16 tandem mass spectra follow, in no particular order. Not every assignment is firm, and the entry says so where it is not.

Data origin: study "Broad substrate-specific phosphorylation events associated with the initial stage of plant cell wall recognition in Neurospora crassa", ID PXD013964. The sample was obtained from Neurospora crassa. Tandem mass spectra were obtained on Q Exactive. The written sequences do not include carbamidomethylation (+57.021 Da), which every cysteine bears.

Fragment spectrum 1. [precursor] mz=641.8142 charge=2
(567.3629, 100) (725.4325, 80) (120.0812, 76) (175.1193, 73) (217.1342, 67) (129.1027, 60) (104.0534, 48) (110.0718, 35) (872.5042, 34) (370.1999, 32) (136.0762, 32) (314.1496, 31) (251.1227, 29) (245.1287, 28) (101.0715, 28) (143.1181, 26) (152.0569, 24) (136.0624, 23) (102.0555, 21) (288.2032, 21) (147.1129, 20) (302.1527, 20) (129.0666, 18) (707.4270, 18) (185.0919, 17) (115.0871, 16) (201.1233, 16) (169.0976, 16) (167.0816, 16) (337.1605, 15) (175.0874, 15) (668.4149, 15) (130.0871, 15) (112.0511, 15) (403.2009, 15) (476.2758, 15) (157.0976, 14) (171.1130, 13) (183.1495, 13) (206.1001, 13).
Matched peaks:
175.12 y1+
288.20 y2+
129.07 b2+
567.36 y5-H3PO4+
668.41 y6-H3PO4+
725.43 y7-H3PO4+
403.20 y7-H2O++
872.50 y8-H3PO4+
101.07 a2+
302.15 int(PFG)
120.08 immonium F
Top candidate: AGSPFGTPLS[Phospho]IR
Confidence: 80%
Could also be: AGSPFGT[Phospho]PLSIR, 15%
The fragments leave the site open.

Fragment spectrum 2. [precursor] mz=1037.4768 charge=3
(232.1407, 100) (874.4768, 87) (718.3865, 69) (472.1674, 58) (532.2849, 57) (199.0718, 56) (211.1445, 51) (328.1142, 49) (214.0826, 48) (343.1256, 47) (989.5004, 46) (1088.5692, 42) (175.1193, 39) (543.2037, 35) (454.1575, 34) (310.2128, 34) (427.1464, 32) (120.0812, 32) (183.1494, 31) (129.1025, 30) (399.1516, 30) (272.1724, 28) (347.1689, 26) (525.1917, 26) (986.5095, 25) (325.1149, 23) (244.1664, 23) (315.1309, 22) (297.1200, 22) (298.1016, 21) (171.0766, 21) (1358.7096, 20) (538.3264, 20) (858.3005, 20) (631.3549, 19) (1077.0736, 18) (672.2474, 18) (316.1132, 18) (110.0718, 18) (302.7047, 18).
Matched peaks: none made
Top candidate: no reliable match

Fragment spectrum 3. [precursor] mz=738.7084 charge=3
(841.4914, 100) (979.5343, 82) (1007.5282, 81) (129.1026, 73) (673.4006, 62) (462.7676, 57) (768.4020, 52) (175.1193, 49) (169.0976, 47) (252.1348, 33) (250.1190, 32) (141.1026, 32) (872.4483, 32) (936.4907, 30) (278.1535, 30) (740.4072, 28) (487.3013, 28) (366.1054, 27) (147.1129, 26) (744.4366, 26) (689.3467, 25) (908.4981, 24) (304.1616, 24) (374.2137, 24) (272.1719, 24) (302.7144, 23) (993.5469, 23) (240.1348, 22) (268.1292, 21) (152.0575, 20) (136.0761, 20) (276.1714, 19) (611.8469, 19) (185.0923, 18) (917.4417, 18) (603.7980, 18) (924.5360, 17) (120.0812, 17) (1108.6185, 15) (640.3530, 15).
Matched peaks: none made
Top candidate: no confident match

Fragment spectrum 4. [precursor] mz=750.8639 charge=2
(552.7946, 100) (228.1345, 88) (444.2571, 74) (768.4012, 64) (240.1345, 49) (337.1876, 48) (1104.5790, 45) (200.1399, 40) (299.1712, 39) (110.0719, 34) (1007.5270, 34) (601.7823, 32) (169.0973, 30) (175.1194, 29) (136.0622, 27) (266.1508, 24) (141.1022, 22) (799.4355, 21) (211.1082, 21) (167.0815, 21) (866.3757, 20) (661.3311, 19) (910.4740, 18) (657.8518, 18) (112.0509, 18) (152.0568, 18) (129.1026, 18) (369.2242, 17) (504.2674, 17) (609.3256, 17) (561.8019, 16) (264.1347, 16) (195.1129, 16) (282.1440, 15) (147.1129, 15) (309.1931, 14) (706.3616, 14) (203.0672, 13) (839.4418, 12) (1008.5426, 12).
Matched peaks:
175.12 y1+
444.26 y4+
866.38 y8+
601.78 y12++
228.13 b2+
299.17 b3+
768.40 y8-H3PO4+
839.44 y9-H3PO4+
910.47 y10-H3PO4+
1007.53 y11-H3PO4+
504.27 y11-H3PO4++
1104.58 y12-H3PO4+
552.79 y12-H3PO4++
211.11 b2-NH3+
282.14 b3-NH3+
200.14 a2+
141.10 int(AP-CO)
169.10 int(AP)
195.11 int(PP)
240.13 int(PAA)
266.15 int(APP)
337.19 int(APPA)
1008.54 y11-H3PO4+ isotope
Top candidate: NLAPPAAPSAS[Phospho]PATR
Confidence: 85%
Could also be: NLAPPAAPS[Phospho]ASPATR, 10%
The fragments leave the site open.
Modified residues: phosphorylation on S11 | Chemical formula: C61H102N19O23P | Calculated mass: 1499.7134 Da | Mass error: -0.1 ppm

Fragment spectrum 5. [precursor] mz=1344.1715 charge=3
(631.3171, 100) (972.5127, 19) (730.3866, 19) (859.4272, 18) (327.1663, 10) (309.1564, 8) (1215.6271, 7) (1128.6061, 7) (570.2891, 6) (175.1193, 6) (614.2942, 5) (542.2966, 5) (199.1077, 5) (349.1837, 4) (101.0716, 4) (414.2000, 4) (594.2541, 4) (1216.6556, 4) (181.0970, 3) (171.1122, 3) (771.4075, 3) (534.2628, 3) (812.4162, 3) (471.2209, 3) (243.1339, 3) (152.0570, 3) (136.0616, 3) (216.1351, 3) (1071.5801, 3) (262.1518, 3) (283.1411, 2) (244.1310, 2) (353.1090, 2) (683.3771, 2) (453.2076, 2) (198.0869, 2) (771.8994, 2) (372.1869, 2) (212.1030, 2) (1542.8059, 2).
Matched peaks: none made
Top candidate: no reliable match

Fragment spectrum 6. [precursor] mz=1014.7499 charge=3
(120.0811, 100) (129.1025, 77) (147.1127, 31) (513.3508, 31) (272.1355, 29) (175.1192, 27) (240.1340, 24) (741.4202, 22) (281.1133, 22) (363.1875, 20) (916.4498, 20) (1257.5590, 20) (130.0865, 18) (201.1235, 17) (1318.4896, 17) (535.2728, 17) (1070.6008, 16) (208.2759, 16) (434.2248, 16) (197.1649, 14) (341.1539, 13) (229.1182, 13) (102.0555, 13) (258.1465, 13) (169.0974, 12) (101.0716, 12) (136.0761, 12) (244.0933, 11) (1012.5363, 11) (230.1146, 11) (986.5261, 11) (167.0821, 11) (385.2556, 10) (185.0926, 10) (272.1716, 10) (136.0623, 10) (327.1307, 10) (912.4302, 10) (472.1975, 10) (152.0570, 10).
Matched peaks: none made
Top candidate: not identified

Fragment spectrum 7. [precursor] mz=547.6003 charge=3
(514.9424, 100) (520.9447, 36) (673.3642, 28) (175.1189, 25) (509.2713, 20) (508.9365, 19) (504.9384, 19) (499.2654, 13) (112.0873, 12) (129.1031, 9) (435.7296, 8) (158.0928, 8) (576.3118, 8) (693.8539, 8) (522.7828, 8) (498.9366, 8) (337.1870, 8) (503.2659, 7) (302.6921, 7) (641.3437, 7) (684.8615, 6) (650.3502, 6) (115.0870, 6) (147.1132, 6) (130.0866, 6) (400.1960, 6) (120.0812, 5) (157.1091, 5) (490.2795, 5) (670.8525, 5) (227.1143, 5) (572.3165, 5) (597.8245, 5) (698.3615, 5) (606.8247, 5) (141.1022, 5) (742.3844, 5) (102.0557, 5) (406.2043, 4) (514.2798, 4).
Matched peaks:
175.12 y1+
406.20 y4+
576.31 y6+
673.36 y7+
337.19 y7++
522.78 y11++
572.32 y12++
157.11 y1-H2O+
158.09 y1-NH3+
606.82 y13-H3PO4++
693.85 y15-H3PO4++
227.11 b2-NH3+
400.20 b4-H3PO4+
499.27 b5-H3PO4+
435.73 b9-H3PO4++
641.34 b14-H3PO4++
514.94 precursor-H3PO4+++
112.09 immonium R-NH3
Top candidate: RSSS[Phospho]VAGSRPGLSGSR
Confidence: 75%
Could also be: RSS[Phospho]SVAGSRPGLSGSR, 10%; RS[Phospho]SSVAGSRPGLSGSR, 10%
The fragments leave the site open.

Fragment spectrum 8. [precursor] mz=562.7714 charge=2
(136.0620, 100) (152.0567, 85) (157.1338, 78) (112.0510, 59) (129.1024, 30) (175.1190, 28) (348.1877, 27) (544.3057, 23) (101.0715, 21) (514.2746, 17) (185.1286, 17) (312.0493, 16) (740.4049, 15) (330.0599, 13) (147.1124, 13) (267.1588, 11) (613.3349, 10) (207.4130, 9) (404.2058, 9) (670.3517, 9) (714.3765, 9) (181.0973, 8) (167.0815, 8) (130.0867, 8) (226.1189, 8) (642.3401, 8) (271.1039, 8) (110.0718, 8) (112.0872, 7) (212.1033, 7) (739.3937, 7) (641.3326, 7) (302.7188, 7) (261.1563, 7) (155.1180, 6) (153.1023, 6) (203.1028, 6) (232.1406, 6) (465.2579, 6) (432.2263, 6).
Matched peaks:
147.11 y1+
261.16 y2+
348.19 y3+
544.31 y5+
185.13 b2+
129.10 y1-H2O+
130.09 y1-NH3+
613.33 y6-H3PO4+
714.38 y7-H3PO4+
157.13 a2+
101.07 immonium Q
Top candidate: AIQTS[Phospho]PVSNK
Confidence: 90%
Could also be: AIQT[Phospho]SPVSNK, 10%
The fragments leave the site open.
Modified residues: phosphorylation on S5 | Chemical formula: C44H78N13O19P | Calculated mass: 1123.5275 Da | Mass error: +0.7 ppm

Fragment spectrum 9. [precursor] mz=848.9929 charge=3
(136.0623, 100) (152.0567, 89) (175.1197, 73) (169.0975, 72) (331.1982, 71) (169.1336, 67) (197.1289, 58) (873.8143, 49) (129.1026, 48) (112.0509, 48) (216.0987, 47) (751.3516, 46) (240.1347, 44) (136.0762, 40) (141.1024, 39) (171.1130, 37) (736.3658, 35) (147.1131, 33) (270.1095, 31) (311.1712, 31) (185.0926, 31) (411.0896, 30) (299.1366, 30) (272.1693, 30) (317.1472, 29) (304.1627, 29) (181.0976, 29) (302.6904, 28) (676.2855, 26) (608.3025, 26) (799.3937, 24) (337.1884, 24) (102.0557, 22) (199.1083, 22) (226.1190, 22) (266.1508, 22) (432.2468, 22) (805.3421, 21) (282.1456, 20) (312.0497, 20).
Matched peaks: none made
Top candidate: no reliable match

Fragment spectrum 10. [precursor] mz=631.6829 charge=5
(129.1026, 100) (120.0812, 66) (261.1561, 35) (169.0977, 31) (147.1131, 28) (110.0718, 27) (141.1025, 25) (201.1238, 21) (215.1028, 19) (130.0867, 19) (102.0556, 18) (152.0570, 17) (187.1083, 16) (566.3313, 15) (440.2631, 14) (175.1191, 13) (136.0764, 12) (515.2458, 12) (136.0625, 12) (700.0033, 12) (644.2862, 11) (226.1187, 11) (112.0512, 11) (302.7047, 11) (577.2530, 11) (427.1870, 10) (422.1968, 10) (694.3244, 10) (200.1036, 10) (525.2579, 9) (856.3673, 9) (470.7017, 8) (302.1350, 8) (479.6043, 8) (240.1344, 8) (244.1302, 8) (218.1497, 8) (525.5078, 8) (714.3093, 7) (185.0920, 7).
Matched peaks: none made
Top candidate: unidentified

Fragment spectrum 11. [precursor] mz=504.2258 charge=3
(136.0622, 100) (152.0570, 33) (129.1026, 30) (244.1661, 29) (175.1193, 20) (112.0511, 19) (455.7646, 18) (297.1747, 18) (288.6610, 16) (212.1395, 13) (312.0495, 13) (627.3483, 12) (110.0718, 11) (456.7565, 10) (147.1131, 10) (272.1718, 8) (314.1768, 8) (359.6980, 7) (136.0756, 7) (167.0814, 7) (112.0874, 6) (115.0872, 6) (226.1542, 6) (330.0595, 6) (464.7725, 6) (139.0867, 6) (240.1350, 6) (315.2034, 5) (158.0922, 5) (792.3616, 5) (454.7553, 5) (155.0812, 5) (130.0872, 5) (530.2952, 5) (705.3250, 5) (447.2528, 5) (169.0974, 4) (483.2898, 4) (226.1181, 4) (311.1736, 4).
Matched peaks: none made
Top candidate: none found

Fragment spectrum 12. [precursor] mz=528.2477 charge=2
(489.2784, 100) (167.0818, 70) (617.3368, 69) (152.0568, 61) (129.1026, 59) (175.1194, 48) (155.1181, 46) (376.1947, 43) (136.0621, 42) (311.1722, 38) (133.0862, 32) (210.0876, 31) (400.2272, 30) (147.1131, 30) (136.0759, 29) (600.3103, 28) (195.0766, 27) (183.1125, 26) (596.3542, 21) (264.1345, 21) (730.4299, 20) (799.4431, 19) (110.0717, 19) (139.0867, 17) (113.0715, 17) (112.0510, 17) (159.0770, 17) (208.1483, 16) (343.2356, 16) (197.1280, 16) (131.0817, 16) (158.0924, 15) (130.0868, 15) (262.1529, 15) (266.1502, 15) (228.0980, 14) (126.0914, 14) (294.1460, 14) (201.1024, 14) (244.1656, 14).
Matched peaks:
175.12 y1+
262.15 y2+
376.19 y3+
489.28 y4+
617.34 y5+
730.43 y6+
159.08 b2+
158.09 y1-NH3+
600.31 y5-NH3+
799.44 y7-H3PO4+
400.23 y7-H3PO4++
228.10 b3-H3PO4+
131.08 a2+
Top candidate: ASS[Phospho]LQINSR
Confidence: 98%
Modified residues: phosphorylation on S3 | Chemical formula: C39H71N14O18P | Calculated mass: 1054.4808 Da | Mass error: +0.0 ppm

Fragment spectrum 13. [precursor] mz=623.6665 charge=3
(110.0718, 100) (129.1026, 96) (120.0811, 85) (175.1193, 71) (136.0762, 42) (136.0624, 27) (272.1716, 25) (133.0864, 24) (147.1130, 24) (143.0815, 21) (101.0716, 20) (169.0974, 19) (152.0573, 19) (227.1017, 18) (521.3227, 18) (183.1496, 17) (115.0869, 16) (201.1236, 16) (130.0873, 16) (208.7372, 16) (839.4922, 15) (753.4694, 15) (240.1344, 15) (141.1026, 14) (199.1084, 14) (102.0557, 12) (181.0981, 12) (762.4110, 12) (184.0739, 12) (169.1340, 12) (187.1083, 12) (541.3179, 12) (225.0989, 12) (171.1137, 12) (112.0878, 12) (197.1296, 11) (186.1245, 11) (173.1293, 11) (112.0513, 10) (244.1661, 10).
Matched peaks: none made
Top candidate: unidentified

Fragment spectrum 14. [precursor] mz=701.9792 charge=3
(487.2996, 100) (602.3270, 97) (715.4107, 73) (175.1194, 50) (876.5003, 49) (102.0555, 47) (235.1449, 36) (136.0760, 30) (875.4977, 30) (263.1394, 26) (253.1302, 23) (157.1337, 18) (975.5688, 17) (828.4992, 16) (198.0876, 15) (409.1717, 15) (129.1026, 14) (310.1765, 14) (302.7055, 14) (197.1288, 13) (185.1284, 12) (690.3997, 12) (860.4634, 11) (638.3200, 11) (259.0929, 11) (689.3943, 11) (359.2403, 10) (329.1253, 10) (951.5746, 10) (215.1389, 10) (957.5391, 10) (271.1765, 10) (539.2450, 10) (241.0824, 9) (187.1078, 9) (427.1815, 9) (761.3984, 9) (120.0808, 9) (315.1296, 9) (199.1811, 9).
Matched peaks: none made
Top candidate: no reliable match

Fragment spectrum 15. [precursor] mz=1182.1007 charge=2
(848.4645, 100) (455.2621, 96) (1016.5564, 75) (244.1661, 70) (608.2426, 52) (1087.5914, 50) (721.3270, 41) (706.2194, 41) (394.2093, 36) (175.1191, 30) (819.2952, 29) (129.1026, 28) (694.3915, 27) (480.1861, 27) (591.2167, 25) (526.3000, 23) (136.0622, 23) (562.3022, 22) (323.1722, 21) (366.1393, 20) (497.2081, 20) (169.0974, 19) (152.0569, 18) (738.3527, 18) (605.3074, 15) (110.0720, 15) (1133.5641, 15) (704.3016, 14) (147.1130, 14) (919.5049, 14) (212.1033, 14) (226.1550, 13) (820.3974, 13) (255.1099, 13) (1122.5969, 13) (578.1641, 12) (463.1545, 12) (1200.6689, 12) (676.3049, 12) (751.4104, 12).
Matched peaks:
147.11 y1+
244.17 y2+
455.26 y4+
526.30 y5+
694.39 y7+
751.41 y8+
848.46 y9+
919.50 y10+
1016.56 y11+
1087.59 y12+
1200.67 y13+
129.10 y1-H2O+
226.16 y2-H2O+
255.11 b3-H3PO4+
497.21 b5-H3PO4+
578.16 b5-NH3+
706.22 b6-NH3+
738.35 b7-H3PO4+
169.10 int(AP)
212.10 int(PN)
323.17 int(PAPG)
394.21 int(PGPAA)
Top candidate: QGS[Phospho]QNQLVVQIAPAPGPAAPNPK isolated at M+1
Confidence: 99%
Modified residues: phosphorylation on S3 | Chemical formula: C100H165N30O34P | Calculated mass: 2361.1842 Da

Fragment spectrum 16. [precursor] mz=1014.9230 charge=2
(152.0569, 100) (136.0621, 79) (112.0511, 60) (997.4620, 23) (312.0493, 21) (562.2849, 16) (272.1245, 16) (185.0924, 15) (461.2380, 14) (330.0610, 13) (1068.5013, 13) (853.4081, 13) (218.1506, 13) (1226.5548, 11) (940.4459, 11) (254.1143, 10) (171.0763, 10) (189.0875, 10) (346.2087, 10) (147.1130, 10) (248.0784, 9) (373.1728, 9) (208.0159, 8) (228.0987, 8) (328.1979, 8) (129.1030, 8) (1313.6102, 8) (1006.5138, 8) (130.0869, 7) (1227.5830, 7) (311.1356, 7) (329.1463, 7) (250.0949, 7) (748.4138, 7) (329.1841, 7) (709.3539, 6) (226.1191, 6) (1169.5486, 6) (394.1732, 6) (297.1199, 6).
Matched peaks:
147.11 y1+
218.15 y2+
346.21 y3+
461.24 y4+
562.28 y5+
709.35 y6+
853.41 y8+
940.45 y9+
997.46 y10+
1068.50 y11+
1169.55 y12+
1313.61 y14+
189.09 b2+
129.10 y1-H2O+
130.09 y1-NH3+
328.20 y3-H2O+
329.18 y3-NH3+
171.08 b2-H2O+
272.12 b3-H2O+
373.17 b4-H2O+
Top candidate: STTTGS[Phospho]TSGTAGSGSFTDQAK
Confidence: 35%
Could also be: STT[Phospho]TGSTSGTAGSGSFTDQAK, 20%; STTTGST[Phospho]SGTAGSGSFTDQAK, 20%; STTT[Phospho]GSTSGTAGSGSFTDQAK, 10%
The fragments leave the site open.